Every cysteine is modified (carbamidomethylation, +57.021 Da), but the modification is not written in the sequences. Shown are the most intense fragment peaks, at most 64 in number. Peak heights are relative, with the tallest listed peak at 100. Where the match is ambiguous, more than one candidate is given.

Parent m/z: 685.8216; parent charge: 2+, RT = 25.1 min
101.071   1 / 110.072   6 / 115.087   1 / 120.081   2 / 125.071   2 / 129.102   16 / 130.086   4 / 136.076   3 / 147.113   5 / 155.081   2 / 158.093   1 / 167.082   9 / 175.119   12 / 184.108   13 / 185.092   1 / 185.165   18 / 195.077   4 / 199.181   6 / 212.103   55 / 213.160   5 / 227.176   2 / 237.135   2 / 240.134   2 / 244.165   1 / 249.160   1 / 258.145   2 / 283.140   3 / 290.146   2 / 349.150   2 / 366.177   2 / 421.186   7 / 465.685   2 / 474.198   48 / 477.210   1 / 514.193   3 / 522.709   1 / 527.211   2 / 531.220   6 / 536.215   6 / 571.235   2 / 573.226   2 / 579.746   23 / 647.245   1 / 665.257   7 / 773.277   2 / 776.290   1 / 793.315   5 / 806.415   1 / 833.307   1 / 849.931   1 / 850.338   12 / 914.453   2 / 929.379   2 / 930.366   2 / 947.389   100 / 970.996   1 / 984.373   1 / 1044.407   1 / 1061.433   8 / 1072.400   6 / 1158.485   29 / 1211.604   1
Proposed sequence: LVPNPGQEDMDR, very strong
Formula: C56H91N17O21S; Calculated monoisotopic mass: 1369.6296 Da; Matched intensity: 80%; Observed mass: 1369.629 Da; Residues the ladder does not order: L1-V2
Ion assignments: 101.071 imm(Q); 155.081 internal PG; 158.093 y(1)-NH3; 175.119 y(1); 184.108 internal PN-CO; 185.165 a(2); 212.103 internal PN; 213.160 b(2); 283.140 internal PGQ; 290.146 y(2); 366.177 internal PNPG; 421.186 y(3); 465.685 y(8)-NH3^2; 474.198 y(8)^2; 522.709 y(9)-NH3^2; 527.211 internal PGQED; 531.220 y(9)^2; 536.215 y(4); 571.235 y(10)-NH3^2; 579.746 y(10)^2; 647.245 y(5)-H2O; 665.257 y(5); 776.290 y(6)-NH3; 793.315 y(6); 833.307 y(7)-NH3; 850.338 y(7); 929.379 y(8)-H2O; 930.366 y(8)-NH3; 947.389 y(8); 1044.407 y(9)-NH3; 1061.433 y(9); 1158.485 y(10)

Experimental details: Protease used: trypsin. Mass spectrometer: Q Exactive HF-X.